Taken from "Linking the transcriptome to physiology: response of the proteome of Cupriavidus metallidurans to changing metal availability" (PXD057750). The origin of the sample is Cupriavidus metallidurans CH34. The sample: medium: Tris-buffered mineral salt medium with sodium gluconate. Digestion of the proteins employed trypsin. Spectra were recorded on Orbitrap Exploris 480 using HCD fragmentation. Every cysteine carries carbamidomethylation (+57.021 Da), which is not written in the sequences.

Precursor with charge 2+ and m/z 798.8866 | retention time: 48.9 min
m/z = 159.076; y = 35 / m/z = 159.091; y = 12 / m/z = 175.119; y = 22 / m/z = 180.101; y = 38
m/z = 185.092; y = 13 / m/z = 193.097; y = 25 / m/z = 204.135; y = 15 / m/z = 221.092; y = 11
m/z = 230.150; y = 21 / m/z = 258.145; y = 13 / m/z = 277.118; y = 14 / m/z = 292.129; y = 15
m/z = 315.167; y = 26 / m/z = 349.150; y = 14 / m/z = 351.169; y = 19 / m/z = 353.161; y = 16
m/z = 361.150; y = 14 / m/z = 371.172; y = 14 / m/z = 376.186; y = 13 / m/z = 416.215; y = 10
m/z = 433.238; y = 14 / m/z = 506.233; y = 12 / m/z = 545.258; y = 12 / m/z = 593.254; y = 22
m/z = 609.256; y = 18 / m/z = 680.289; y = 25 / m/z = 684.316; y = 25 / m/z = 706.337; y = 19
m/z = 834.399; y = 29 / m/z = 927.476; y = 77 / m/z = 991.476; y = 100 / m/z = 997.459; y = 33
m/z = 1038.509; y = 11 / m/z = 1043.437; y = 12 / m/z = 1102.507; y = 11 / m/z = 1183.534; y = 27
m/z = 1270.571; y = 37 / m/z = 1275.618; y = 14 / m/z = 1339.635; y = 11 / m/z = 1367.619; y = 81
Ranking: {"TKPSWYQISSEDR": 0.99}
Modifications: none
Chemical formula: C70H105N19O24
Calculated monoisotopic mass: 1595.7580 Da
Mass error: +0.4 ppm
Source protein: AB hydrolase-1 domain-containing protein (Rmet_4957, Q1LDF7)
Location: 170-182
Species: Cupriavidus metallidurans
Measured neutral mass: 1595.759 Da
Peaks accounted for:
W immonium 159.091
y(1) 175.119
b(2) 230.150
internal PSW-H2O 353.161
internal PSW 371.172
internal QISS 416.215
y(5) 593.254
y(11)++ 684.316
y(6) 706.337
y(7) 834.399
y(8) 997.459
y(9) 1183.534
y(10) 1270.571
y(11) 1367.619